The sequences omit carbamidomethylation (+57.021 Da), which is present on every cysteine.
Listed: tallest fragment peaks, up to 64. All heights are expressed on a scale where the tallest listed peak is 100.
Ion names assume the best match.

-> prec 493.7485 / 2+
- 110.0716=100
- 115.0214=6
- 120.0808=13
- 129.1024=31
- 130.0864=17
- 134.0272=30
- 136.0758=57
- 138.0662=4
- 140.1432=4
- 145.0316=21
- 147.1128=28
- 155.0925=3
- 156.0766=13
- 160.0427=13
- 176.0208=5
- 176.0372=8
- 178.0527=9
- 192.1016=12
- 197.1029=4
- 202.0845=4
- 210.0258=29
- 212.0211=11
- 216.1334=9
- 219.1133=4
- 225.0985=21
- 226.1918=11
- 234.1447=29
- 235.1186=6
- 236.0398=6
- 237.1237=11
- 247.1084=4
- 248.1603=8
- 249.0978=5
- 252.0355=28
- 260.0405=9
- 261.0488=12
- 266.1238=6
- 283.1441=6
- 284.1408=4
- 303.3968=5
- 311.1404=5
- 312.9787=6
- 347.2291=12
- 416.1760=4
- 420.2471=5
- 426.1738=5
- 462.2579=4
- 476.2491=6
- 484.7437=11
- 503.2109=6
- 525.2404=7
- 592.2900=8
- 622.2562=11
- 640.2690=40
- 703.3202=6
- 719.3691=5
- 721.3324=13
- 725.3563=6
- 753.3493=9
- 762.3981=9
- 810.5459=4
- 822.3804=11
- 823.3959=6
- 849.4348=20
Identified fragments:
147.1128	y1+
234.1447	y2+
347.2291	y3+
462.2579	y4+
762.3981	y7+
849.4348	y8+
225.0985	b2+
426.1738	b4+
525.2404	b5+
640.2690	b6+
753.3493	b7+
129.1024	y1-H2O+
130.0864	y1-NH3+
216.1334	y2-H2O+
622.2562	b6-H2O+
822.3804	b8-H2O+
197.1029	a2+
725.3563	a7+
484.7437	p-H2O++
202.0845	SN internal
416.1760	SNVD internal
110.0716	imm H
Leading candidate: HSSNVDISK, probability 0.99
PTMs: none
Molecular formula: C40H67N13O16
Theoretical neutral mass: 985.4829 Da
Precursor error: -0.4 ppm
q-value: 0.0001

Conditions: Digest: trypsin. Mass spectrometer: Q Exactive. Fragmentation method: HCD.